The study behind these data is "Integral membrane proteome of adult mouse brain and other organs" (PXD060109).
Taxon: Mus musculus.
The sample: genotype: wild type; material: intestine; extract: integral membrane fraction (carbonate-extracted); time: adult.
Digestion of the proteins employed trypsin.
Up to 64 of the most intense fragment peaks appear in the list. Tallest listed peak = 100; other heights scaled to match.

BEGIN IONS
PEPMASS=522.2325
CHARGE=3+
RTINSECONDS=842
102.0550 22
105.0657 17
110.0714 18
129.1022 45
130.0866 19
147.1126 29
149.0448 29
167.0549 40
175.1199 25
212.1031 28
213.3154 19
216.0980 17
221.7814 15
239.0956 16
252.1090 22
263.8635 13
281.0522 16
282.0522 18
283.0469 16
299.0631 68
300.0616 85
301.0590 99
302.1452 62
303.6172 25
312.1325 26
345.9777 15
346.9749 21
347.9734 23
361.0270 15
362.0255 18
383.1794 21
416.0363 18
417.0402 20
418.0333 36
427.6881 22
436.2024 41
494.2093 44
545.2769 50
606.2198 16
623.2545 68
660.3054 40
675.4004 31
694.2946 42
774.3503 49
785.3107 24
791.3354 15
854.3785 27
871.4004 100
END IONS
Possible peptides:
1. NHNQEAPNDQNQR - confident, 99%
Modified residues: none
Chemical formula: C60H93N25O25
Theoretical neutral mass: 1563.6774 Da
Intensity explained: 45%
Bond coverage: 8 of 12
From protein: Calcium-activated chloride channel regulator 1 (Clca1, Q9D7Z6)
Residues: 255-267
Observed mass: 1563.676 Da
Order not shown by the fragments: N1-H2, N3-Q4, Q10-Q12
Ion assignments: {"y1": 175.1199, "y4": 545.2769, "y5": 660.3054, "y6": 774.3503, "y7": 871.4004, "y7(2+)": 436.2024, "b2": 252.1090, "b4": 494.2093, "b5": 623.2545, "b5(2+)": 312.1325, "b6": 694.2946, "b7": 791.3354, "y7-NH3": 854.3785, "y7-NH3(2+)": 427.6881, "b4-NH3(2+)": 239.0956, "b5-NH3": 606.2198, "b5-NH3(2+)": 303.6172, "int(PN)": 212.1031, "E immonium": 102.0550, "H immonium": 110.0714}